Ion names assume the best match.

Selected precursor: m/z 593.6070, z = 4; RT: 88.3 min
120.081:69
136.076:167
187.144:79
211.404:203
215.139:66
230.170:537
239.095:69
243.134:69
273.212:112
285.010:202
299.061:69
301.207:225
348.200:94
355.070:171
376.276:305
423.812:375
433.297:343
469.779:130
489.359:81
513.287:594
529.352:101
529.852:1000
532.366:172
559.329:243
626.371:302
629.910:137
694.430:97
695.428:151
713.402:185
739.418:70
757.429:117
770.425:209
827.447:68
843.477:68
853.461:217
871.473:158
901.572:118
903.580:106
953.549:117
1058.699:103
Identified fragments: {"y5^2": 529.85, "b3": 513.29, "intact tag": 230.17, "y3^2": 423.81, "y1": 376.28, "b4": 626.37, "b1": 301.21, "b7-H2O": 853.46, "b6": 770.43, "b5": 713.40, "b7": 871.47, "y7^2": 629.91, "a1": 273.21, "y5": 1058.70, "y8^2": 694.43, "y2": 489.36, "internal-TL-CO": 187.14, "internal-LE": 243.13, "a7": 843.48, "internal-TL": 215.14}
Putative peptide: [TMT6plex]-APDLSGTLESIPDK[TMT6plex]LK[TMT6plex], 99%
PTMs: a TMT 6/10/11-plex tag on the N-terminus, a TMT 6/10/11-plex tag on K14 and a TMT 6/10/11-plex tag on K16
Formula: C98[13C]12H186N21[15N]3O32
Monoisotopic mass: 2370.3979 Da
Share of listed intensity explained: 64%
Protein: Apolipoprotein C-I (Apoc1, P34928)
Residues: 27-42
Organism: Mus musculus
Precursor neutral mass: 2370.399 Da
Termini: one end was not made by the enzyme

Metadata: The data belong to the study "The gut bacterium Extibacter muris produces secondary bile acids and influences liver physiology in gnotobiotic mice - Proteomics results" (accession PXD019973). The sample derives from Mus musculus. Sample conditions: material: liver. Peptides were generated by digestion with trypsin. What were the spectra measured on? Q Exactive HF.